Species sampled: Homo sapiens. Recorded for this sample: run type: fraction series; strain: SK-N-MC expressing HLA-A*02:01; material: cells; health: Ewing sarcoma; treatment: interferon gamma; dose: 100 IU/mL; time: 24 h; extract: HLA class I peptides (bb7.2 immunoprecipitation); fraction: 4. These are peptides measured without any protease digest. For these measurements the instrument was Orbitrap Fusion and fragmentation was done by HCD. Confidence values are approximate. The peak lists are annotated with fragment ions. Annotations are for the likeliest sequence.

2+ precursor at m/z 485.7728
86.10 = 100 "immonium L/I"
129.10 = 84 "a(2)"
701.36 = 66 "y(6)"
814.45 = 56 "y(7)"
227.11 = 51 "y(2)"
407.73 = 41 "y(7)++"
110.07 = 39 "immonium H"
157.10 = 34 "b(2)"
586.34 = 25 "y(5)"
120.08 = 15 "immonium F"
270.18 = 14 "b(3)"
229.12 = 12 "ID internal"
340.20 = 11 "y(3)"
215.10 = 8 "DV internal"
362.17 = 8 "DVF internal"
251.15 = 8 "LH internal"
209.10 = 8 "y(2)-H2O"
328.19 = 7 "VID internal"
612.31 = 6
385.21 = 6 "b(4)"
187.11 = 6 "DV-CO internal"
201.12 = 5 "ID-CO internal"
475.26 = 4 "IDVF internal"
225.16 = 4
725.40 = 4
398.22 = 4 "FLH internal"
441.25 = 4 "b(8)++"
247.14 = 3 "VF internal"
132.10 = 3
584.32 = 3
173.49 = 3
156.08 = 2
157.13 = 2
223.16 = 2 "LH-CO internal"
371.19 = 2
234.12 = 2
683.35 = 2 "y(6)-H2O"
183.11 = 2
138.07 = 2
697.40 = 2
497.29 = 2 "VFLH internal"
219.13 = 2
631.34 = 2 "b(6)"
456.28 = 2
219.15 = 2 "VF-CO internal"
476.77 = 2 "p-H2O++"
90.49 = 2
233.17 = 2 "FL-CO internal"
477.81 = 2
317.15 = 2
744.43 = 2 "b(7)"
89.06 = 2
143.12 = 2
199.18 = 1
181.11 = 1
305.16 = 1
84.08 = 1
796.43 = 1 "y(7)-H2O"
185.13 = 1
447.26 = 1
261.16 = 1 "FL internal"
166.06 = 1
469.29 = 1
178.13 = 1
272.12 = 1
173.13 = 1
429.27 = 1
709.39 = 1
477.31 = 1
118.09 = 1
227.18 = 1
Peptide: GVIDVFLHA
Match probability: 99%
Modified residues: none | Formula: C46H71N11O12 | Precursor mass error: +2.8 ppm | Share of listed intensity explained: 90% | Protein match: Endoplasmic reticulum mannosyl-oligosaccharide 1,2-alpha-mannosidase (MAN1B1, Q9UKM7) | Taxon: Homo sapiens | Order not shown by the fragments: G1-V2, V5-F6